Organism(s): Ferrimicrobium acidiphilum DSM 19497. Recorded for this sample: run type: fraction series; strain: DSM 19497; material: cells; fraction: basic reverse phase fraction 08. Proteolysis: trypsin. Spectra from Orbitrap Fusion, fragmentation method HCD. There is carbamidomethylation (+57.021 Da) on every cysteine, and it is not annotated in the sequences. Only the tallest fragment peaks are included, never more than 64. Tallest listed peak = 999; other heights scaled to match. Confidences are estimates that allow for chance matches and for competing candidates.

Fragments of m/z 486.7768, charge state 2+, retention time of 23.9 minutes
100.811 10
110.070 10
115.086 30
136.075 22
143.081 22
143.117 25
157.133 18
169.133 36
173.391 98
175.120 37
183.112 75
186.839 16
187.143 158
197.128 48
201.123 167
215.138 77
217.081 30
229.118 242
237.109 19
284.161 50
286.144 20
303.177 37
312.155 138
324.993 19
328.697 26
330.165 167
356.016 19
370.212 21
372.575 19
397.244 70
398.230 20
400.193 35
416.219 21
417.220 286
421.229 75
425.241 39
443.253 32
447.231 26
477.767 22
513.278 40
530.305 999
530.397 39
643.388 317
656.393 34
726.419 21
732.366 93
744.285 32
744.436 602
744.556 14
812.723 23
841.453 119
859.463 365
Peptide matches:
* LDTIINQR (confidence 99%)
Modifications: none
Molecular formula: C41H73N13O14
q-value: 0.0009
Source protein: ATP synthase subunit alpha (atpA, A0A0D8FX63)
Position in protein: 184-191
Taxon: Ferrimicrobium acidiphilum
Precursor neutral mass: 971.539 Da
Specificity: one end was not made by the enzyme
Identified fragments:
| m/z | ion |
|---|---|
| 175.120 | y1 |
| 187.143 | TI-CO internal |
| 197.128 | TI-H2O internal |
| 201.123 | a2 |
| 215.138 | TI internal |
| 217.081 | DT internal |
| 229.118 | b2 |
| 303.177 | y2 |
| 312.155 | b3-H2O |
| 330.165 | b3 |
| 400.193 | y3-NH3 |
| 417.220 | y3 |
| 421.229 | y7-H2O++ |
| 425.241 | b4-H2O |
| 443.253 | b4 |
| 477.767 | precursor-H2O++ |
| 513.278 | y4-NH3 |
| 530.305 | y4 |
| 643.388 | y5 |
| 726.419 | y6-H2O |
| 744.436 | y6 |
| 841.453 | y7-H2O |
| 859.463 | y7 |